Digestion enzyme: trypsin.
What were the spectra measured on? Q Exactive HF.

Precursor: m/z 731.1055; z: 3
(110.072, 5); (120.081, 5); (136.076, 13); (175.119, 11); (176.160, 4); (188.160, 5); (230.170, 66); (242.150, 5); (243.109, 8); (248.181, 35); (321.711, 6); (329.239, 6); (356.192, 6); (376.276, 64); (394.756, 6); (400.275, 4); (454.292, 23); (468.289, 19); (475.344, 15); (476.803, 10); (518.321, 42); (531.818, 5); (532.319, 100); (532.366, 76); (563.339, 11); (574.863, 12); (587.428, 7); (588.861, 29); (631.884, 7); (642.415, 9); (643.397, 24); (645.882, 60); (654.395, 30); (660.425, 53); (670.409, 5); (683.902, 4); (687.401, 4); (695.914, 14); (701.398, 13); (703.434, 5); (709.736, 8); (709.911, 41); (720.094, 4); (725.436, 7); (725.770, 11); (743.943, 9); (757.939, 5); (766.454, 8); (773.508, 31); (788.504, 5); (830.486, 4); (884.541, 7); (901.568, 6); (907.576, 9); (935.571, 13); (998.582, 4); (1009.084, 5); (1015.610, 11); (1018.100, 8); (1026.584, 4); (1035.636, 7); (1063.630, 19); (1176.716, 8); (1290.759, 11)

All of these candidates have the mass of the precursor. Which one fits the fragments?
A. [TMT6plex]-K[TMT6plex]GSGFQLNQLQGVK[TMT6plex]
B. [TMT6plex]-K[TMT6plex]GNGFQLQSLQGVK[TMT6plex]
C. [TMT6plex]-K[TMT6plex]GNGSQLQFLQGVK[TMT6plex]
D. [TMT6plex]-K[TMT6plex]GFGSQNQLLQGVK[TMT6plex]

A; [TMT6plex]-K[TMT6plex]GSGFQLNQLQGVK[TMT6plex].

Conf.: high
Identified fragments:
  376.276 y1 +K[TMT6plex]
  475.344 y2 +V
  532.366 y3 +G
  660.425 y4 +Q
  773.508 y5 +L
  901.568 y6 +Q
  1015.610 y7 +N
  587.428 b1 +[TMT6plex]-K[TMT6plex]
  788.504 b4 +GSG
  394.756 b4++
  935.571 b5 +F
  468.289 b5++
  1063.630 b6 +Q
  532.319 b6++
  1176.716 b7 +L
  588.861 b7++
  1290.759 b8 +N
  645.882 b8++
  709.911 b9++ +Q
  766.454 b10++ +L
  830.486 b11++ +Q
  642.415 y4-H2O
  643.397 y4-NH3
  884.541 y6-NH3
  998.582 y7-NH3
  701.398 b9-NH3++
  757.939 b10-NH3++
  907.576 a5
  1035.636 a6
  725.436 prec-NH3+++
  242.150 int(QL)
  243.109 int(NQ)
  356.192 int(QLN)
  120.081 imm(F)
  230.170 tag ion
  725.770 prec-NH3+++ iso1